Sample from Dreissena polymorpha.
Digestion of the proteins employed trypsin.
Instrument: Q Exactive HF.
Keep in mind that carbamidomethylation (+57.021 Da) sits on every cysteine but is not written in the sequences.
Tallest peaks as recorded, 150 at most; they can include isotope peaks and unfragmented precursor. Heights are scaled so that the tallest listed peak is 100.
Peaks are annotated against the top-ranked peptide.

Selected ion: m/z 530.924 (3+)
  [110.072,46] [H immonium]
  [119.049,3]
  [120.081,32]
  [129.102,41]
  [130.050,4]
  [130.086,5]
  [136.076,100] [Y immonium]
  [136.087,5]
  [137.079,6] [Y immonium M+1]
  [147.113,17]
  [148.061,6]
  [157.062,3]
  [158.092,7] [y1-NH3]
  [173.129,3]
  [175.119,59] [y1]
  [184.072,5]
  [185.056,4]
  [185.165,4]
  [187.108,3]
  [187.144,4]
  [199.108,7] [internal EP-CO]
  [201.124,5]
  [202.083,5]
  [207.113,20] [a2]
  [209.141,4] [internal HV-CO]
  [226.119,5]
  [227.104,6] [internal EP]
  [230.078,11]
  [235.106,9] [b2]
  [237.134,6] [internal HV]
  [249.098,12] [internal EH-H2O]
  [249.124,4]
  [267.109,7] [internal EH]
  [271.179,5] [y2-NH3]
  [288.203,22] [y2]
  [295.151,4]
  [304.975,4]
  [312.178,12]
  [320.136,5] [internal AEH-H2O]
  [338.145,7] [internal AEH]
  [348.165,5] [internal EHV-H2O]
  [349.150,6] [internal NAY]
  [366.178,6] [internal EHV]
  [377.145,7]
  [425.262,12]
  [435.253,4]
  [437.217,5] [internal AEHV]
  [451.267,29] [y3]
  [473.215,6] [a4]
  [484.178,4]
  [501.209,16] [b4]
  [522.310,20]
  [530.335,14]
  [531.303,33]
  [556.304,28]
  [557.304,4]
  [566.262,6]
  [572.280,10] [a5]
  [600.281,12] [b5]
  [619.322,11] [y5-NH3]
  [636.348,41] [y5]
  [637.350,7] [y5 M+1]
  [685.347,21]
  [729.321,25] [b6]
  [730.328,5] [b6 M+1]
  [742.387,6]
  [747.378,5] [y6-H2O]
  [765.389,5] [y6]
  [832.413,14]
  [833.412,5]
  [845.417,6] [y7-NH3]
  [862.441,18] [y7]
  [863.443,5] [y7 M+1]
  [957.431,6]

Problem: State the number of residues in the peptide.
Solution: 13 residues.

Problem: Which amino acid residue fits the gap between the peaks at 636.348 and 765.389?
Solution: A gap of 129.041 fits glutamate (E), residue mass 129.043.

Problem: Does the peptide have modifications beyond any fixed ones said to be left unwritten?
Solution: No, nothing to report.

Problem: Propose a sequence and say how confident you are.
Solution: YAEHVEPENAYIR
Match confidence: very high, 99%
Apparently also in the isolation window: NDFEMIHR, charge 2, m/z 531.24; its peaks: b2 230.078, y2 312.178, b3 377.145, y3 425.262, y4 556.304, y5 685.347, y6 832.413